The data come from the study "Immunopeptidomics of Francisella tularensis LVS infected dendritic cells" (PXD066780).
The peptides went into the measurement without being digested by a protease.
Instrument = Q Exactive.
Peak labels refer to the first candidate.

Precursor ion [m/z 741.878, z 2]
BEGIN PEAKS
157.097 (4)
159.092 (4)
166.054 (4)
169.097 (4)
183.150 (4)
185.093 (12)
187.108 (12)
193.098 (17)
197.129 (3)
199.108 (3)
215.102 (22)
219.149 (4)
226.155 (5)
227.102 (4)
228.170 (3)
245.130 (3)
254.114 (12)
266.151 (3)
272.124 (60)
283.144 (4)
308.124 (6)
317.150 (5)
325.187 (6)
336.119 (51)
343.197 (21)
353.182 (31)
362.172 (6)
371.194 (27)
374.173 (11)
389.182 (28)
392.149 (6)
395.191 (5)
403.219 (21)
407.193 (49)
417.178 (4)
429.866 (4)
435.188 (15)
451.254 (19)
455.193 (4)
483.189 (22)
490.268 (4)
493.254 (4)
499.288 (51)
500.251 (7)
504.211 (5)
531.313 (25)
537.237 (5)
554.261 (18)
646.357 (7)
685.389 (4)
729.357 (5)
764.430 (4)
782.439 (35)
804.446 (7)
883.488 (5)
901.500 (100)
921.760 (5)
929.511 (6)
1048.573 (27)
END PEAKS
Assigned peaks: 403.219 y4 | 531.313 y5 +K | 804.446 y8 +SSV | 901.500 y9 +P | 451.254 y9^2 | 1048.573 y10 +F | 215.102 b2 +VD | 272.124 b3 +G | 435.188 b4 +Y | 883.488 y9-H2O | 254.114 b3-H2O | 417.178 b4-H2O | 187.108 a2 | 407.193 a4 | 336.119 internal DGY | 371.194 internal PSSV | 483.189 internal DGYF | 499.288 internal PSSVK
Peptide call: VDGYFPSSVKPSVT [confident, 99%]
Modifications: none; Theoretical neutral mass: 1481.7402 Da; Matched intensity: 62%; Backbone bonds with an ion: 7 of 13; Organism: Mus musculus